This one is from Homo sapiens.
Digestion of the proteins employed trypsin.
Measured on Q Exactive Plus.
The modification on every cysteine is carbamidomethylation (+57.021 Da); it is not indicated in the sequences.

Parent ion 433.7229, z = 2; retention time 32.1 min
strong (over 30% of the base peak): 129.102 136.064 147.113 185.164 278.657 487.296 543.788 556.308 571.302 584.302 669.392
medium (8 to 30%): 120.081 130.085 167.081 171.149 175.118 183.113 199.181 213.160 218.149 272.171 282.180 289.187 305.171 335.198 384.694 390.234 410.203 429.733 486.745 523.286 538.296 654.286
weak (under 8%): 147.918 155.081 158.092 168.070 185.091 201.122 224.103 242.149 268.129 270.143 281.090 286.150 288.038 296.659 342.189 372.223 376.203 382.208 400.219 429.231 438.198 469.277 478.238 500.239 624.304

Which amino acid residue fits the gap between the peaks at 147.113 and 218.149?
The observed gap, 71.036, agrees with the residue mass of alanine (A), 71.037.

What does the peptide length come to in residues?
8 amino acid residues.

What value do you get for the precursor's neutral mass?
Applying (m/z − 1.00728) × 2 yields 865.431 Da.

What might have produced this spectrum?
#1 VLS[Phospho]PTAAK, 99%

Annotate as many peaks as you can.
a2 185.164
y7-H3PO4 669.392
y6-H3PO4 556.308
y6-H3PO4^2 278.657
y1-H2O 129.102
y1 147.113
y7-H3PO4^2 335.198
b2 213.160
y6 654.286
y1-NH3 130.085
y3 289.187
y4 390.234
y2 218.149
b3-H3PO4 282.180
y4-H2O 372.223
y5-H2O 469.277
y2-NH3 201.122
LS[Phospho] internal 281.090
PTA internal 270.143

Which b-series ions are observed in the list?
b2.

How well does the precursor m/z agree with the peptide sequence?
The theoretical value, m/z 433.7228, yields a relative error of +0.2 ppm.

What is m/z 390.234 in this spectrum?
The signal at m/z 390.234 corresponds to y4, namely the last 4 residues (TAAK), charge 1+.

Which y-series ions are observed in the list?
y1, y2, y3, y4 and y6.